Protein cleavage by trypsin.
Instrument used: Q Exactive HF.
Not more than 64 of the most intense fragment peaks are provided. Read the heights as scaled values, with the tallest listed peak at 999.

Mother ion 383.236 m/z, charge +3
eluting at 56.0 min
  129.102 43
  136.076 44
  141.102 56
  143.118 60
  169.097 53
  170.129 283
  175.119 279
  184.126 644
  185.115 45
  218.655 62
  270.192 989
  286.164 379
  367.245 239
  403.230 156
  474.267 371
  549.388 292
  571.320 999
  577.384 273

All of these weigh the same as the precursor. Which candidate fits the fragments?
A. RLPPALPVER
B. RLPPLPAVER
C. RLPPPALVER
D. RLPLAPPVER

The answer is B, RLPPLPAVER. Matching b and y ions: 5 for A, 9 for B, 5 for C and 5 for D.

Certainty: 99%
Identified fragments: int(PA-CO) = 141.102, int(PA) = 169.097, y(1) = 175.119, b(3) 2+ = 184.126, b(2) = 270.192, y(5) 2+ = 286.164, b(3) = 367.245, y(3) = 403.230, y(4) = 474.267, a(5) = 549.388, y(5) = 571.320, b(5) = 577.384